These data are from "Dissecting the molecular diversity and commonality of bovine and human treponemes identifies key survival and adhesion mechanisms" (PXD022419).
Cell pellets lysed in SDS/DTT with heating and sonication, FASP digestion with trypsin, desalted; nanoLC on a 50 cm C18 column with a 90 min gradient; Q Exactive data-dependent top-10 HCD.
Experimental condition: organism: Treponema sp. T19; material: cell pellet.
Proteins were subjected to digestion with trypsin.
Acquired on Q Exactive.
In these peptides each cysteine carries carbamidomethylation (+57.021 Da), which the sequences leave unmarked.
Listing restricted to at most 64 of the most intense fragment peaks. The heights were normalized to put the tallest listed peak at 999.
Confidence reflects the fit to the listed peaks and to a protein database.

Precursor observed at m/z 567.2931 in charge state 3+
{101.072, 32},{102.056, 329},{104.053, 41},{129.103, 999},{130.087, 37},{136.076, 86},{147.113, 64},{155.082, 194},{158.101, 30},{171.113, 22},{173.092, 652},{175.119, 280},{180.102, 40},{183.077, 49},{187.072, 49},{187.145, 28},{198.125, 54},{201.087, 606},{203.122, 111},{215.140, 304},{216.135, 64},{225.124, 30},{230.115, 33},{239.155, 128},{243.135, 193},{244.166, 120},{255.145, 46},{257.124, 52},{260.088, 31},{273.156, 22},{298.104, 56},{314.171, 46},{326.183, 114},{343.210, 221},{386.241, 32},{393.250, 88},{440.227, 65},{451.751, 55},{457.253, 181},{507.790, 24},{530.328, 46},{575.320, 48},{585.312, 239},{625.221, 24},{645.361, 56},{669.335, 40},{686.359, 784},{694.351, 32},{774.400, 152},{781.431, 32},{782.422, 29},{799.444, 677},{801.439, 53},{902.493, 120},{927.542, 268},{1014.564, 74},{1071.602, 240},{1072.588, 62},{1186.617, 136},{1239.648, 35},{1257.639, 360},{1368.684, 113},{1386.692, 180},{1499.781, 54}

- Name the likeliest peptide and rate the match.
  AEIEADGSKLTQNPAR
Reliability: 99%

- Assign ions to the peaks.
  101.072 Imm-Q, 102.056 Imm-E, 173.092 a2, 175.119 y1, 183.077 b2-18, 187.072 internal AD, 187.145 internal LT-28, 198.125 internal SK-18, 201.087 b2, 215.140 internal LT, 216.135 internal SK, 225.124 internal EI-18, 230.115 internal TQ, 243.135 internal EI, 255.145 internal GSK-18, 260.088 internal DGS, 273.156 internal GSK, 314.171 b3, 326.183 y3-17, 343.210 y3, 386.241 internal GSKL, 440.227 y4-17, 457.253 y4, 507.790 y9^2, 585.312 y5, 669.335 y6-17, 686.359 y6, 781.431 y7-18, 782.422 y7-17, 799.444 y7, 927.542 y8, 1014.564 y9, 1071.602 y10, 1186.617 y11, 1239.648 y12-18, 1368.684 y13-18, 1386.692 y13, 1499.781 y14